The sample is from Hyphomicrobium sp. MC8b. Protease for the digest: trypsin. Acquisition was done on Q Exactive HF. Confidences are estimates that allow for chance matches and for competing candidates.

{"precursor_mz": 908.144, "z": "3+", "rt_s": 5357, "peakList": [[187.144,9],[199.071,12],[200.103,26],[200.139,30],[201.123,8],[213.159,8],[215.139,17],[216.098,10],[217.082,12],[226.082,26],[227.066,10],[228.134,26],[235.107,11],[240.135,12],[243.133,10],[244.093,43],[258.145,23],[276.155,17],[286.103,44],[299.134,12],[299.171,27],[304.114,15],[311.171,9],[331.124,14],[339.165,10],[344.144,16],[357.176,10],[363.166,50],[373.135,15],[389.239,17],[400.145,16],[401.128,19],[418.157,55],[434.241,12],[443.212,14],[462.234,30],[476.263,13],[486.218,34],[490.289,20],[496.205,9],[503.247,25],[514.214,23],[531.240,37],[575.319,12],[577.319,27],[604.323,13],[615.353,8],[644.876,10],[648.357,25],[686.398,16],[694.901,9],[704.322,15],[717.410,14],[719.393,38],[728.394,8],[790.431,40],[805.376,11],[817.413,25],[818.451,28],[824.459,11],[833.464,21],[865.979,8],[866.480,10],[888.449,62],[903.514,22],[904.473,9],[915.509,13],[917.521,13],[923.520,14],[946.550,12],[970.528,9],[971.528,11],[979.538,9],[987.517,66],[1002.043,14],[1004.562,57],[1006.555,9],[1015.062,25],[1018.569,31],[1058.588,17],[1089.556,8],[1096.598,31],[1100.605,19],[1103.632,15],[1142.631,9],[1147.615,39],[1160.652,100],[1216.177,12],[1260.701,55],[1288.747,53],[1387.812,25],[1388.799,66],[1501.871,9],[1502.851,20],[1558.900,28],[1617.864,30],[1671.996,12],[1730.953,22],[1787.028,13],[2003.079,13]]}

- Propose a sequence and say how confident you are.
  SSENIYAQVIDDVKGVTLAAASTLEK
Probability: 99%

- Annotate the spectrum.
  276.16	y2
389.24	y3
490.29	y4
577.32	y5
648.36	y6
719.39	y7
790.43	y8
903.51	y9
1004.56	y10
1103.63	y11
1160.65	y12
1288.75	y13
644.88	y13²⁺
1387.81	y14
1502.85	y15
1617.86	y16
1730.95	y17
865.98	y17²⁺
915.51	y18²⁺
979.54	y19²⁺
1015.06	y20²⁺
1096.60	y21²⁺
304.11	b3
418.16	b4
531.24	b5
258.15	y2-H2O
1142.63	y12-H2O
1006.56	y20-NH3²⁺
286.10	b3-H2O
400.15	b4-H2O
401.13	b4-NH3
514.21	b5-NH3
503.25	a5
187.14	TL-CO internal
199.07	SE-H2O internal
200.10	AQ internal
200.14	NI-CO internal
201.12	VT internal
213.16	VI internal
215.14	TL internal
216.10	EN-CO internal
217.08	SE internal
226.08	EN-H2O internal
228.13	NI internal
235.11	YA internal
243.13	LE internal
244.09	EN internal
299.17	AQV internal
331.12	SEN internal
339.17	ENI-H2O internal
344.14	IDD internal
357.18	ENI internal
363.17	YAQ internal
443.21	VIDD internal
462.23	NIYA internal
866.48	y17²⁺ isotope

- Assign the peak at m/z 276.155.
  m/z 276.155, ion y2, the last 2 residues (EK), charge 1+.

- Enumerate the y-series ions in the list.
  y2, y3, y4, y5, y6, y7, y8, y9, y10, y11, y12, y13, y14, y15, y16, y17, y18, y19, y20 and y21.

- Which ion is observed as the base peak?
  The signal at m/z 1160.652 is annotated y12: the last 12 residues (GVTLAAASTLEK), charge 1+.

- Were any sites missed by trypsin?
  1 missed, following K14.